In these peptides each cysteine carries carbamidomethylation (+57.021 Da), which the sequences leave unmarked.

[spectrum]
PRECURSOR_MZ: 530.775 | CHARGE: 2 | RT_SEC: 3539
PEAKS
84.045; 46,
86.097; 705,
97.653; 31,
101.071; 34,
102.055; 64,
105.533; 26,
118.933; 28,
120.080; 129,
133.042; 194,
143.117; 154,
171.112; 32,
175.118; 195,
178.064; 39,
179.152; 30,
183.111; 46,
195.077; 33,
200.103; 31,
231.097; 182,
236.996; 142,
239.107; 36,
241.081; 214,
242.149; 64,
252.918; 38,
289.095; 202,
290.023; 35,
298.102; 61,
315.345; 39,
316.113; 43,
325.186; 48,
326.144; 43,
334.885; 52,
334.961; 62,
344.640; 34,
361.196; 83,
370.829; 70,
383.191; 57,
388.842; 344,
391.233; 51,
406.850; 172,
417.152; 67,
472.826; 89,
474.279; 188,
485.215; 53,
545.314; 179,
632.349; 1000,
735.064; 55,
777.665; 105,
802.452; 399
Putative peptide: EEGLSALWR (99%)
Theoretical neutral mass: 1059.5349 Da | Matched intensity: 59% | Bond coverage: 7 of 8 | Order not shown by the fragments: none
Fragment assignments: immonium E-H2O (84.05), immonium L/I (86.10), a1 (102.06), int(GL-CO) (143.12), int(GL) (171.11), y1 (175.12), a2 (231.10), b2-H2O (241.08), b3-H2O (298.10), b3 (316.11), y2 (361.20), y3 (474.28), y4 (545.31), y5 (632.35), y7 (802.45)

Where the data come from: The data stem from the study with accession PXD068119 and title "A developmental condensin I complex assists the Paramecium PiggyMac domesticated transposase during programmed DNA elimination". The specimen is from Paramecium tetraurelia. Proteolysis was carried out with trypsin. Instrument = timsTOF Pro 2.